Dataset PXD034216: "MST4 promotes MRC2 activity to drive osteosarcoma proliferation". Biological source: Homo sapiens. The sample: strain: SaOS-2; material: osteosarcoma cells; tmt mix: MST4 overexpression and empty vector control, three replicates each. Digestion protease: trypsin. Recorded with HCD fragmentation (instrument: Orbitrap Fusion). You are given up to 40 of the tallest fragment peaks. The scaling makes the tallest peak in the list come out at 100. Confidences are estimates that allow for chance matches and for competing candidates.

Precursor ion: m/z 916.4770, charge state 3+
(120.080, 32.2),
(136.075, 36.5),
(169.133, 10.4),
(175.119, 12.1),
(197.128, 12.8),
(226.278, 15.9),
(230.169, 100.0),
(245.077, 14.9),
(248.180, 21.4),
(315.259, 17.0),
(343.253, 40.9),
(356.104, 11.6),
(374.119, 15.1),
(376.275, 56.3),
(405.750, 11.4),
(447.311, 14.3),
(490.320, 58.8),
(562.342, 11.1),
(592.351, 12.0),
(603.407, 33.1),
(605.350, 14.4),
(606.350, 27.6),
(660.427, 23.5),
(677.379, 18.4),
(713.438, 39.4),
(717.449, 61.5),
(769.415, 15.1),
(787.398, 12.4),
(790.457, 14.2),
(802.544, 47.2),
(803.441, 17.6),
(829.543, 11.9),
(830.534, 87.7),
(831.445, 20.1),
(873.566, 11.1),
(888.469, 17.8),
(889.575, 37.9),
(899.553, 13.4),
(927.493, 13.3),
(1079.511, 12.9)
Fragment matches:
* 230.169 = cleaved tag
* 376.275 = y1
* 713.438 = b5
* 136.075 = imm Y
* 603.407 = y3
* 120.080 = imm F
* 660.427 = y4
Ranked matches:
1. [+229.1629]-ALALDPYEEYFTTGSAEGNIK[+229.1629] (tentative)
Neutral mass: 2746.409 Da